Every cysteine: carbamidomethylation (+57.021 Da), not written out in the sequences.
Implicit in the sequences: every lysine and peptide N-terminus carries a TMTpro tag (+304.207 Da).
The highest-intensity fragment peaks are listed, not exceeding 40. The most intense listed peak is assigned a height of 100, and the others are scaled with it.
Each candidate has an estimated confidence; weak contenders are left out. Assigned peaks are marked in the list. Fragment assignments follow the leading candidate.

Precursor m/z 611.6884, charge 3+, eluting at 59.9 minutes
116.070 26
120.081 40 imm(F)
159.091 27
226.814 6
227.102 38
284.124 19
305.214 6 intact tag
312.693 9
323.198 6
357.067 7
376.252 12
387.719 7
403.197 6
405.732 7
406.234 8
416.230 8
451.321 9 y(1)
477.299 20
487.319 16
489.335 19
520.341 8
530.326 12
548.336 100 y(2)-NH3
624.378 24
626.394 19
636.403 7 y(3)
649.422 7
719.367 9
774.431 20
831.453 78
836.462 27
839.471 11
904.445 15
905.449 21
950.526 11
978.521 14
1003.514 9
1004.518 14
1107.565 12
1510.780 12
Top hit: RPLSEFYANK (60%)
Precursor neutral mass: 1832.043 Da
Likely co-fragmented peptide: ATAPEGFEP/2 at m/z 611.82, with y(1) 116.070, b(2) 477.299, b(5) 774.431, b(6) 831.453, b(7) 978.521, b(8) 1107.565

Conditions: Material from Bdellovibrio bacteriovorus HD100 was analysed. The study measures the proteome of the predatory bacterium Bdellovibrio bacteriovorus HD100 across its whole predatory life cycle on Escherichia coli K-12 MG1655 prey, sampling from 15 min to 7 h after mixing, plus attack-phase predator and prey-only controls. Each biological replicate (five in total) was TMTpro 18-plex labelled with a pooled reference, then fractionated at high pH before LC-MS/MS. Proteolysis: trypsin. The experiment used Orbitrap Fusion Lumos as its mass spectrometer.